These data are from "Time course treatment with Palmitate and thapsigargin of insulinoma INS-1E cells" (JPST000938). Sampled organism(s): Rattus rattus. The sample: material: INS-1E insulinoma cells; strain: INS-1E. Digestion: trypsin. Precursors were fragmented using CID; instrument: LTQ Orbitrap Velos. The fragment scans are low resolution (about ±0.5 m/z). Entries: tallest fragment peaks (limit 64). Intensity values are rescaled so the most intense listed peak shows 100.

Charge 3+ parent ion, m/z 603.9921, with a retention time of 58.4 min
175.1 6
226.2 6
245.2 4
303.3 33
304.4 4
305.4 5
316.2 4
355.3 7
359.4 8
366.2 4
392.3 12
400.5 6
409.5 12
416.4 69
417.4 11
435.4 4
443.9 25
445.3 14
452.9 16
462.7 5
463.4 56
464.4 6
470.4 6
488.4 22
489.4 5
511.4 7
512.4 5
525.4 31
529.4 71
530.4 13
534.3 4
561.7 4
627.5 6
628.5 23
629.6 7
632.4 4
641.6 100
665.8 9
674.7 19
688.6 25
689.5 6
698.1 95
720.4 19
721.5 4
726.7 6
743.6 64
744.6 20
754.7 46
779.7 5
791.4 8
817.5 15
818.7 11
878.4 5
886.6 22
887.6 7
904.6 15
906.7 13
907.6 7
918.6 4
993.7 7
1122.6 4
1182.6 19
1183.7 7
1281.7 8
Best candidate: [iTRAQ8plex]-SAPQESYDVILQR
Posterior probability: 0.99
Error: -1.7 ppm; Cleavages seen: 11 of 12
Explained peaks: 175.1 y1; 303.3 y2; 392.3 b1; 409.5 b5++; 416.4 y3; 417.4 y3 13C; 435.4 a2; 443.9 b6-H2O++; 452.9 b6++; 463.4 b2; 464.4 b2 13C; 488.4 y8-H2O++; 511.4 y4-H2O; 525.4 b7-H2O++; 529.4 y4; 530.4 y4 13C; 534.3 b7++; 628.5 y5; 629.6 y5 13C; 632.4 b9-H2O++; 641.6 b9++; 674.7 y11++; 688.6 b4; 689.5 b4 13C; 698.1 b10++; 743.6 y6; 744.6 y6 13C; 754.7 b11++; 817.5 b5; 886.6 b6-H2O; 904.6 b6; 906.7 y7; 907.6 y7 13C; 993.7 y8; 1122.6 y9; 1182.6 b8; 1183.7 b8 13C; 1281.7 b9